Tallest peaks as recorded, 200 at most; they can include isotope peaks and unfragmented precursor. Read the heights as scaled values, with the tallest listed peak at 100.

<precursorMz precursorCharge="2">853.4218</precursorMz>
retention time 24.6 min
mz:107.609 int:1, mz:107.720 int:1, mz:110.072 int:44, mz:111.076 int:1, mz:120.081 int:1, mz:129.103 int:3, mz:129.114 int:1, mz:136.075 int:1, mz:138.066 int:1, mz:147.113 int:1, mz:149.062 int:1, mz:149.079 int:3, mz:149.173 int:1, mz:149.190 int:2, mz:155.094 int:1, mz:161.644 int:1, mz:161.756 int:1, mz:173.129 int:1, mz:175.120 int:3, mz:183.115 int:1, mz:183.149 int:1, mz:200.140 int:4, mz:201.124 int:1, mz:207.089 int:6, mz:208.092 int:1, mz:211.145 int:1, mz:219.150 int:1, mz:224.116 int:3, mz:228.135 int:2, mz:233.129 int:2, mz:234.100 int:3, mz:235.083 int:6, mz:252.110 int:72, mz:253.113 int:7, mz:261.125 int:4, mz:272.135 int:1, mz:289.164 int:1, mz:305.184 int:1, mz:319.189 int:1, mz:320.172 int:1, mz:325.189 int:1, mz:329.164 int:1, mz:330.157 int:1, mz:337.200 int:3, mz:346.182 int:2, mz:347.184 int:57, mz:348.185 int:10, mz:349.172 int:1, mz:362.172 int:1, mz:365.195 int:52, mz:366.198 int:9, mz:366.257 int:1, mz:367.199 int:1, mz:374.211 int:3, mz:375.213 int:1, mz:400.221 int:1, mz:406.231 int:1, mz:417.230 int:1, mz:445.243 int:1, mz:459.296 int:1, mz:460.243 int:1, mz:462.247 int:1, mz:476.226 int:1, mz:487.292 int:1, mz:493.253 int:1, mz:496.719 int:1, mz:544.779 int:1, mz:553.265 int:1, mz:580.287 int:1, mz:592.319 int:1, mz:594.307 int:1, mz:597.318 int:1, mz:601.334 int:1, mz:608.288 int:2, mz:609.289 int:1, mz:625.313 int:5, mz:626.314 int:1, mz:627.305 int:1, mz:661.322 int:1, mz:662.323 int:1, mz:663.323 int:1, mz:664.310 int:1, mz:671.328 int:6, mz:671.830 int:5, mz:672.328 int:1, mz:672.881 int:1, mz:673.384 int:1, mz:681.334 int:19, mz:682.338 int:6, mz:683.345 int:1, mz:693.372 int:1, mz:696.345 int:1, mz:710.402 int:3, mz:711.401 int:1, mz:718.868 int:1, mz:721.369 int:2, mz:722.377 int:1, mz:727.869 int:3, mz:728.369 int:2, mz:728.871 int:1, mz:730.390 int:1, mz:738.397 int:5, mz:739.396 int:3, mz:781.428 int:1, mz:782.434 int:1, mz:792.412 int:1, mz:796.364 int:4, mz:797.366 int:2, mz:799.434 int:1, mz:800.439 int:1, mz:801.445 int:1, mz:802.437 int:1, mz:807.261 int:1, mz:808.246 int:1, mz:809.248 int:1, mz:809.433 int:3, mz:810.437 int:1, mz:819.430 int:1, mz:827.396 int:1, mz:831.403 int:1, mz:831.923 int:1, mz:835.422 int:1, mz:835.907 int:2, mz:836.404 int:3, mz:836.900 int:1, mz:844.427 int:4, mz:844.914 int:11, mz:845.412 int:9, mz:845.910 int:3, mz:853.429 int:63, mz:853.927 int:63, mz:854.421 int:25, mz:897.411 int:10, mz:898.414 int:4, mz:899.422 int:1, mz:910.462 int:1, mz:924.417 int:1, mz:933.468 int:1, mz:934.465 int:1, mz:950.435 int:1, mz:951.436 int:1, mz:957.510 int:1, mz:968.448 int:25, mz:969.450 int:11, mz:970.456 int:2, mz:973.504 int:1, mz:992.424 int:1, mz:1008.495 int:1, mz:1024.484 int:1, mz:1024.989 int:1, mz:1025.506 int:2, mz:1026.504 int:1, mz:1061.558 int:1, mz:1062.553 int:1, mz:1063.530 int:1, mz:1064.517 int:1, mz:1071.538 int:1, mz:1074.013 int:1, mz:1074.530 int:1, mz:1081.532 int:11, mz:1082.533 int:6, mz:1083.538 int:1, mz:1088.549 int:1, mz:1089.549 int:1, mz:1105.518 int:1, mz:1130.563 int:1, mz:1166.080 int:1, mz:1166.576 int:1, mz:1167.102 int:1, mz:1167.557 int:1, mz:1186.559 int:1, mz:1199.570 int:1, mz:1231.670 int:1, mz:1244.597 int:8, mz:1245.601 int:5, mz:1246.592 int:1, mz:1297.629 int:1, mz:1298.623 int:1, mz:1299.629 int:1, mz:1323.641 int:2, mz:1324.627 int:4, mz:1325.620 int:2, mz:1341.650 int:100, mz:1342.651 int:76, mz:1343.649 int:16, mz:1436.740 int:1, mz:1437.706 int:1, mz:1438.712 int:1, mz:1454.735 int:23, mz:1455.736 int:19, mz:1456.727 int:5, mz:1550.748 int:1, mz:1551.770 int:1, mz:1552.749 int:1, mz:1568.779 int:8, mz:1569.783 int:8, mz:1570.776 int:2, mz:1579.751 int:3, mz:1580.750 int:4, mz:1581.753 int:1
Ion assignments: 175.120 [y1], 289.164 [y2], 346.182 [y3], 493.253 [y4], 594.307 [y5], 681.334 [y6], 796.364 [y7], 897.411 [y8], 968.448 [y9], 1081.532 [y10], 1244.597 [y11], 1341.650 [y12], 671.328 [y12^2], 1454.735 [y13], 727.869 [y13^2], 1568.779 [y14], 252.110 [b2], 365.195 [b3], 462.247 [b4], 625.313 [b5], 738.397 [b6], 809.433 [b7], 1025.506 [b9], 272.135 [y2-17], 476.226 [y4-17], 664.310 [y6-17], 950.435 [y9-18], 1063.530 [y10-18], 1323.641 [y12-18], 1324.627 [y12-17], 662.323 [y12-18^2], 1437.706 [y13-17], 718.868 [y13-18^2], 234.100 [b2-18], 235.083 [b2-17], 347.184 [b3-18], 608.288 [b5-17], 721.369 [b6-17], 792.412 [b7-17], 224.116 [a2], 337.200 [a3], 597.318 [a5], 710.402 [a6], 844.914 [parent-17^2], 183.149 [internal LP-28], 200.140 [internal NL-28], 211.145 [internal LP], 228.135 [internal NL], 233.129 [internal PY-28], 261.125 [internal PY], 325.189 [internal NLP], 374.211 [internal LPY], 487.292 [internal LPYI], 661.322 [internal PYIATD], 110.072 [immonium H], 120.081 [immonium F], 129.114 [immonium R], 136.075 [immonium Y], 111.076 [immonium H 13C], 253.113 [b2 13C], 348.185 [b3-18 13C], 366.198 [b3 13C], 367.199 [b3 13C2], 375.213 [internal LPY 13C], 609.289 [b5-17 13C], 626.314 [b5 13C], 671.830 [y12^2 13C], 672.328 [y12^2 13C2], 682.338 [y6 13C], 683.345 [y6 13C2], 711.401 [a6 13C], 722.377 [b6-17 13C], 728.369 [y13^2 13C], 728.871 [y13^2 13C2], 739.396 [b6 13C], 797.366 [y7 13C], 810.437 [b7 13C], 845.412 [parent-17^2 13C], 845.910 [parent-17^2 13C2], 898.414 [y8 13C], 899.422 [y8 13C2], 951.436 [y9-18 13C], 969.450 [y9 13C], 970.456 [y9 13C2], 1026.504 [b9 13C], 1082.533 [y10 13C], 1083.538 [y10 13C2], 1245.601 [y11 13C], 1325.620 [y12-17 13C], 1342.651 [y12 13C], 1343.649 [y12 13C2], 1438.712 [y13-17 13C], 1455.736 [y13 13C], 1456.727 [y13 13C2], 1569.783 [y14 13C], 1570.776 [y14 13C2]
Top hit: HNLPYIATDSTFGNR (confidence 0.99)
Formula: C75H112N22O24
Calculated monoisotopic mass: 1704.8220 Da
Precursor mass error: +4.1 ppm
Matched intensity: 75%
Cleavages seen: 14 of 14
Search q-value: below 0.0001

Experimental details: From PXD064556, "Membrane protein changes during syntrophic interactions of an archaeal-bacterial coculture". The study covers Nitratidesulfovibrio vulgaris str. Hildenborough and Methanococcus maripaludis S2. Sample details: material: whole cells; medium: CCMA medium, anaerobic, 37 °C; time: stationary phase. The enzyme used for digestion was trypsin. For these measurements the instrument was Orbitrap Exploris 480 and fragmentation was done by HCD.